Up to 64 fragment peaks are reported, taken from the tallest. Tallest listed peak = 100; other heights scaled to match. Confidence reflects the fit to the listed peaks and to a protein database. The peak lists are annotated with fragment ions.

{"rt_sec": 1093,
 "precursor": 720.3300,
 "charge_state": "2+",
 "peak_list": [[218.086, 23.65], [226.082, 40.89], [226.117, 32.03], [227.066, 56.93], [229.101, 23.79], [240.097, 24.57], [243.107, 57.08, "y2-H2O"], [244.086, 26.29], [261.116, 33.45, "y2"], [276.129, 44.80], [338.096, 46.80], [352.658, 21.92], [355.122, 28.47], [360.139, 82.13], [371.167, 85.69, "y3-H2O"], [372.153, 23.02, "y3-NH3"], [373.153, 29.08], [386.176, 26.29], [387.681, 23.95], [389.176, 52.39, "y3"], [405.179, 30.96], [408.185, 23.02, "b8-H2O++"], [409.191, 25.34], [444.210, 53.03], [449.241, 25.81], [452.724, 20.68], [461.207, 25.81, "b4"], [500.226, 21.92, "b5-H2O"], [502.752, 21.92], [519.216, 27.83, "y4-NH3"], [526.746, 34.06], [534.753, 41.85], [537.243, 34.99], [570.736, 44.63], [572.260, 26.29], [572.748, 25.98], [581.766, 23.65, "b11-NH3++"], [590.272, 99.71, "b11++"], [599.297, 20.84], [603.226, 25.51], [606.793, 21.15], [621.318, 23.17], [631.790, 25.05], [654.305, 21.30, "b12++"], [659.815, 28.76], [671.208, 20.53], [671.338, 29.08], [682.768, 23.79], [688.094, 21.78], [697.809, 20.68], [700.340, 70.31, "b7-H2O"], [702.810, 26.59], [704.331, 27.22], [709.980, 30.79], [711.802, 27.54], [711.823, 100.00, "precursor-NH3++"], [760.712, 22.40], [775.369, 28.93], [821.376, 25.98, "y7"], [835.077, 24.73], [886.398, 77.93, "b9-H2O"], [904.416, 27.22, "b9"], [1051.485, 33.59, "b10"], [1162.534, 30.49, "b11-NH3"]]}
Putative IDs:
  EPPHGTVDAFQQN (prob. 0.99)
Modifications: none; Chemical formula: C62H90N18O22; Calculated monoisotopic mass: 1438.6477 Da; Precursor mass error: -1.6 ppm; Matched intensity: 39%; Cleavages seen: 6 of 12; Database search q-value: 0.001; Order not fixed by the main ion series: E1-H4, G5-T6, V7-A9

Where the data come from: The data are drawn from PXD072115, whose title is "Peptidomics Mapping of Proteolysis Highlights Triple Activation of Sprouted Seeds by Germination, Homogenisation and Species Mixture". Acquisition instrument: timsTOF Pro.